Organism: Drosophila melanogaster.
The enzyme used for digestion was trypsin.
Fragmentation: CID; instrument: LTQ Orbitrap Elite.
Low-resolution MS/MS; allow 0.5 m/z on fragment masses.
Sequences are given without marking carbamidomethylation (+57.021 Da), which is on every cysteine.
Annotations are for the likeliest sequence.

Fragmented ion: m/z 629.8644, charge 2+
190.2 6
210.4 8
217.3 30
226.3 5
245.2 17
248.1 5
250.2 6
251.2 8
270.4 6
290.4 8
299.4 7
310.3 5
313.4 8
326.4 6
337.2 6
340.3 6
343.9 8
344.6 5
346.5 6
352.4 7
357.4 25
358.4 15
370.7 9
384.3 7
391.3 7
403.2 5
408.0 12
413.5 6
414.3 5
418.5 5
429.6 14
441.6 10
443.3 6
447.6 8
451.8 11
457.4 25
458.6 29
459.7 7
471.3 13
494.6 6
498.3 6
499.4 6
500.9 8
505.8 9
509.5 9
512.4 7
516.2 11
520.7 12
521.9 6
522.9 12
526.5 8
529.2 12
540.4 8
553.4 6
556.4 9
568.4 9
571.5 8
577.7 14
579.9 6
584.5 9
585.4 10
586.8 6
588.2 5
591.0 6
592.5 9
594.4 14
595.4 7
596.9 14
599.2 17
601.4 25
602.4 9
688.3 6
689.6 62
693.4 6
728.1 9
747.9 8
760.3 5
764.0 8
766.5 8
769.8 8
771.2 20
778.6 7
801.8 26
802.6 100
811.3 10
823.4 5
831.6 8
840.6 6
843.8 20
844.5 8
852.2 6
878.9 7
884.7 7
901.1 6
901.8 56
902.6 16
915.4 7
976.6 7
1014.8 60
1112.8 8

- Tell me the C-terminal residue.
  K, lysine.

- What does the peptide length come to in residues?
  11 residues in total.

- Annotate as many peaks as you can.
  217.3	a2
245.2	b2
357.4	y3
358.4	b3
457.4	b4
689.6	y6
802.6	y7
901.8	y8
1014.8	y9
1112.8	b10

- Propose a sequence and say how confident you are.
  {"MLLVICATPIK": "99%"}

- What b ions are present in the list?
  b2, b3, b4 and b10.

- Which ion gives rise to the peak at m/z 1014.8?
  The peak at m/z 1014.8 is y9: the last 9 residues (LVICATPIK), charge 1+.